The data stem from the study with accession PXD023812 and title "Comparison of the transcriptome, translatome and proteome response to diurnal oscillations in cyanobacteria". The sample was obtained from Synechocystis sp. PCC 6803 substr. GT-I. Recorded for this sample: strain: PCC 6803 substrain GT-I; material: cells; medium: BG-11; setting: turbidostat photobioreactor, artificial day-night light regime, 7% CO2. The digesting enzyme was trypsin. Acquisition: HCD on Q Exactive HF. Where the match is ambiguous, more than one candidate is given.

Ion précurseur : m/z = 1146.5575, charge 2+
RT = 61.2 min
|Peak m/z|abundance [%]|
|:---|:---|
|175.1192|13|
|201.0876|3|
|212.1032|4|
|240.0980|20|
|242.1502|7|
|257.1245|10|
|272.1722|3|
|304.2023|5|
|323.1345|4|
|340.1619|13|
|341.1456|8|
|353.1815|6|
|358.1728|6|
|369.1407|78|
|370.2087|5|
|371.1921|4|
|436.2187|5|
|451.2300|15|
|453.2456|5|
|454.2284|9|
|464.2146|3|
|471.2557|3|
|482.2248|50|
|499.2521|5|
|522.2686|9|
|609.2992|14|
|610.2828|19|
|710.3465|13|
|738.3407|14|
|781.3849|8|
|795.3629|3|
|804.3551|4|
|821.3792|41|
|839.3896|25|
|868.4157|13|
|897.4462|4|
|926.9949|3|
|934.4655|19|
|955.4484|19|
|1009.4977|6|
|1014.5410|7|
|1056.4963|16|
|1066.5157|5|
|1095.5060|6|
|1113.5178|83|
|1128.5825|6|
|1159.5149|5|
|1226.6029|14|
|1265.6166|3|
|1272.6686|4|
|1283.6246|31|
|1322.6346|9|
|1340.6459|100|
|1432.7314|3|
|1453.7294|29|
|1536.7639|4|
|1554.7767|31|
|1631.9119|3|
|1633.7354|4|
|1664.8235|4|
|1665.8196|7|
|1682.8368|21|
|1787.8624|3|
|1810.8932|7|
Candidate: not identified